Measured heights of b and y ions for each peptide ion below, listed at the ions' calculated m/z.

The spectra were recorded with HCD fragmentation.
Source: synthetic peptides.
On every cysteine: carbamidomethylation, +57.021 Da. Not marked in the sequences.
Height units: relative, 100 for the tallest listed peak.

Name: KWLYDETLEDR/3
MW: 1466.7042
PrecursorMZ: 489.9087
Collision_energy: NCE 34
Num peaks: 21
158.094 6 b2++
175.119 42 y1
210.098 1 y3++
266.640 10 y4++
290.146 42 y2
315.182 5 b2
317.164 3 y5++
353.682 1 b5++
418.203 1 b6++
419.188 100 y3
428.266 21 b3
468.727 1 b7++
532.273 65 y4
591.329 9 b4
633.320 28 y5
706.356 18 b5
762.363 4 y6
835.398 9 b6
877.390 2 y7
936.446 4 b7
1040.453 1 y8

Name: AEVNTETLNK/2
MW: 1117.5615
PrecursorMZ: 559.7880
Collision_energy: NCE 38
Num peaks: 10
147.113 73 y1
201.087 100 b2
261.156 30 y2
300.155 11 b3
374.240 10 y3
475.287 22 y4
604.330 16 y5
705.378 21 y6
819.421 31 y7
918.489 20 y8

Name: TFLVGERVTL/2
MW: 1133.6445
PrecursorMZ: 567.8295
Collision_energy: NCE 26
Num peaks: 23
132.102 2 y1
233.150 7 y2
249.123 75 b2
332.218 1 y3
362.207 49 b3
387.229 1 y7++
402.224 2 b7++
443.771 7 y8++
451.758 1 b8++
461.276 8 b4
488.319 3 y4
502.282 3 b9++
517.306 2 y9++
518.297 1 b5
617.362 7 y5
647.340 1 b6
674.383 100 y6
773.452 80 y7
803.441 2 b7
886.536 78 y8
902.509 9 b8
1003.557 3 b9
1033.604 2 y9

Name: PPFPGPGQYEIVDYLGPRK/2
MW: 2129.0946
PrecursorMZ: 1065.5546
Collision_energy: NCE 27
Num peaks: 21
195.113 7 b2
342.181 26 b3
457.288 8 y4
496.255 7 b5
733.436 53 y6
778.388 4 b8
817.930 4 y14++
846.441 7 y15++
848.462 5 y7
894.968 100 y16++
968.502 44 y17++
992.502 10 b18++
1017.028 26 y18++
1060.615 7 y9
1070.494 5 b10
1183.578 4 b11
1397.674 30 b13
1537.801 4 y13
1634.854 10 y14
1673.821 4 b15
1788.928 25 y16

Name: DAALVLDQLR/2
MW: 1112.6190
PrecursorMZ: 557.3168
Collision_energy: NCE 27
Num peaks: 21
175.119 5 y1
187.071 41 b2
258.108 100 b3
288.203 3 y2
322.690 1 y5++
371.193 48 b4
372.224 2 y6++
416.262 11 y3
428.766 3 y7++
464.285 1 y8++
470.261 16 b5
499.803 1 y9++
531.289 28 y4
583.345 2 b6
644.373 80 y5
698.372 1 b7
743.441 74 y6
826.430 1 b8
856.525 24 y7
927.562 8 y8
939.515 1 b9

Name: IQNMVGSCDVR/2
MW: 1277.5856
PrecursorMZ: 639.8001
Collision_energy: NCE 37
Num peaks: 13
175.119 26 y1
242.150 47 b2
274.187 100 y2
356.193 33 b3
389.214 2 y3
487.233 3 b4
549.245 4 y4
636.277 7 y5
693.298 78 y6
792.367 49 y7
923.407 25 y8
1037.450 73 y9
1165.509 3 y10